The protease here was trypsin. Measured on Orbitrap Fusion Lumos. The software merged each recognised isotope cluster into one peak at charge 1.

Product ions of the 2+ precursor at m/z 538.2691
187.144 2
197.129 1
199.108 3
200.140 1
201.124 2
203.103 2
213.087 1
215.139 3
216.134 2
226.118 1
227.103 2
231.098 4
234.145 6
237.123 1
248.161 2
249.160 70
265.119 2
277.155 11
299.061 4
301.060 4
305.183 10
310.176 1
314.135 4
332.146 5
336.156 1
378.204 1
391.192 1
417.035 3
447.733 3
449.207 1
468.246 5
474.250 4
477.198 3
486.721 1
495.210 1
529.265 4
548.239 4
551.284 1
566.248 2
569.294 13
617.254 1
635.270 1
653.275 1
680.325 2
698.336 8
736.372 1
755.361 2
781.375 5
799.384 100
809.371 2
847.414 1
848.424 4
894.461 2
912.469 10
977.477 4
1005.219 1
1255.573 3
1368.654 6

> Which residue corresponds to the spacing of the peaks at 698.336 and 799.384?
gap=101.048; residue=threonine (T); residue mass=101.048

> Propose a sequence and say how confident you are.
  YITETYASK, 99%

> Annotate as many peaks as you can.
187.144 (internal-IT-CO); 197.129 (internal-IT-H2O); 203.103 (internal-TE-CO); 213.087 (internal-TE-H2O); 215.139 (internal-IT); 216.134 (y2-H2O); 231.098 (internal-TE); 234.145 (y2); 237.123 (internal-TY-CO); 249.160 (a2); 265.119 (internal-TY); 277.155 (b2); 305.183 (y3); 314.135 (internal-TET-H2O); 332.146 (internal-TET); 336.156 (internal-TYA); 378.204 (b3); 391.192 (y7-H2O^2+); 447.733 (y8-H2O^2+); 468.246 (y4); 495.210 (internal-TETY); 529.265 (precursor-H2O^2+); 551.284 (y5-H2O); 569.294 (y5); 680.325 (y6-H2O); 698.336 (y6); 781.375 (y7-H2O); 799.384 (y7); 894.461 (y8-H2O); 912.469 (y8)

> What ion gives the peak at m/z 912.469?
At m/z 912.469: y8, corresponding to the last 8 residues (ITETYASK), charge 1+.